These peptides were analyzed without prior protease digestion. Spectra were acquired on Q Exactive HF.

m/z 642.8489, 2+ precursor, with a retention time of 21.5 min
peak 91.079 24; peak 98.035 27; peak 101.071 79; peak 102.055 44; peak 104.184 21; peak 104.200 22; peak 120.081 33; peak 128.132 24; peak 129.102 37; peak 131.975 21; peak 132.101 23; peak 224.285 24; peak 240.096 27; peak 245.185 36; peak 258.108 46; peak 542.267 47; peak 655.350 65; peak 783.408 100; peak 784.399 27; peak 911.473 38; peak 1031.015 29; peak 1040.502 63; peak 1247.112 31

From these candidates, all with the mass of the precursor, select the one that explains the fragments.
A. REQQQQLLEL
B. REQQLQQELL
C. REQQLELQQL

The answer is B.

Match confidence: 99%
Peak labels: 132.101 = y1+, 245.185 = y2+, 542.267 = b4+, 655.350 = b5+, 783.408 = b6+, 911.473 = b7+, 1040.502 = b8+, 240.096 = internal-EQ-H2O, 258.108 = internal-EQ, 101.071 = immonium Q, 102.055 = immonium E